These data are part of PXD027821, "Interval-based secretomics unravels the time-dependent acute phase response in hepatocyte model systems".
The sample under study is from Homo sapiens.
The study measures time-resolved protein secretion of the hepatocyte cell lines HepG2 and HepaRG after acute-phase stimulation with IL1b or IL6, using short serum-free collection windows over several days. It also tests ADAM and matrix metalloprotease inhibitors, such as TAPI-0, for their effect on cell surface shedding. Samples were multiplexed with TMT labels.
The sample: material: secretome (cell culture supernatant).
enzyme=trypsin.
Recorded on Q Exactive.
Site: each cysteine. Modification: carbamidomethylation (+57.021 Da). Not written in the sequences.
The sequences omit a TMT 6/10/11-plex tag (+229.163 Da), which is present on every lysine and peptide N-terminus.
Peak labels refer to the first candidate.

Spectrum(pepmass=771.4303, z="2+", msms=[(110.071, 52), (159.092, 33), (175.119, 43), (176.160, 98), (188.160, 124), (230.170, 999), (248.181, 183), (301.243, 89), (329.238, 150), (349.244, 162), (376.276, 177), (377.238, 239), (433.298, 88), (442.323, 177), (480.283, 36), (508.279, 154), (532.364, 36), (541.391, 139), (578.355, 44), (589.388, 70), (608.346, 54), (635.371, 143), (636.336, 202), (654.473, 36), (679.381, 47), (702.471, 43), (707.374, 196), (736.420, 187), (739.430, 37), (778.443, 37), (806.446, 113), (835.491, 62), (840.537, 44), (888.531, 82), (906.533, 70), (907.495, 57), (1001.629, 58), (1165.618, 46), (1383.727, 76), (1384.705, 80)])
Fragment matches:
ion	m/z
y1	376.28
y2	578.36
y3	635.37
y4	736.42
y5	835.49
y6	906.53
y8	1165.62
b1	377.24
b2	508.28
b3	636.34
b4	707.37
b5	806.45
b6	907.50
a1	349.24
a2	480.28
a3	608.35
a4	679.38
a5	778.44
immonium W	159.09
tag ion	230.17
Possible identities: {"FMQAVTGW[Oxidation]K": "90%"}
Chemical formula: C66[13C]8H114N14[15N]2O17S; Monoisotopic mass: 1540.8478 Da; Precursor error: -1.1 ppm; Intensity explained: 64%; Protein match: Angiotensinogen (AGT, P01019); Position in protein: 245-253; Order not shown by the fragments: none